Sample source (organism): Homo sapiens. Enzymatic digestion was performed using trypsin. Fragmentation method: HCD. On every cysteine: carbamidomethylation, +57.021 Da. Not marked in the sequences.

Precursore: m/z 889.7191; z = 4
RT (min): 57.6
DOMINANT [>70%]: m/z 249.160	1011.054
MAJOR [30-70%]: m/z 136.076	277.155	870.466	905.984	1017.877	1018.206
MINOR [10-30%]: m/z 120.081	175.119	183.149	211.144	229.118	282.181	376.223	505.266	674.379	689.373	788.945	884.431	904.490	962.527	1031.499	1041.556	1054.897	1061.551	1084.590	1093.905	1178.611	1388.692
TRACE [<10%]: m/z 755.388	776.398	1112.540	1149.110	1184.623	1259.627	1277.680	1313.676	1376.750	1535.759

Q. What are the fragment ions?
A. 120.081 is imm. F, 136.076 is imm. Y, 175.119 is y1, 183.149 is int PL-CO, 211.144 is int PL, 229.118 is int VE, 249.160 is a2, 277.155 is b2, 282.181 is int PIA, 376.223 is b3, 505.266 is b4, 674.379 is y17(3+), 776.398 is y6, 788.945 is y13(2+), 870.466 is y14(2+), 904.490 is y7, 905.984 is y15(2+), 962.527 is y16(2+), 1011.054 is y17(2+), 1017.877 is y26(3+), 1018.206 is y26(3+)+i, 1041.556 is y8, 1084.590 is y18(2+), 1093.905 is y28(3+), 1149.110 is y19(2+), 1178.611 is y9, 1184.623 is y20(2+), 1277.680 is y10, 1313.676 is y22(2+), 1376.750 is y11, 1388.692 is b12, 1535.759 is b13

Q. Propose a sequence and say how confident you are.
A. YIVEPLSKEEAEFPIAYSIVVHHKIEMLDR
Confidence: high

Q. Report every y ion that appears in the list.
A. y1, y6, y7, y8, y9, y10, y11, y13, y14, y15, y16, y17, y18, y19, y20, y22, y26 and y28.

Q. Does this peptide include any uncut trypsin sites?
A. Count: 2. Location: after K8 and K24.

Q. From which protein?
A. Beta-1,3-galactosyl-O-glycosyl-glycoprotein beta-1,6-N-acetylglucosaminyltransferase (GCNT1, Q02742), residues 109 to 138.

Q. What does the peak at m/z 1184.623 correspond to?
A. You are looking at y20(2+) at m/z 1184.623, which corresponds to the last 20 residues (AEFPIAYSIVVHHKIEMLDR), charge 2+.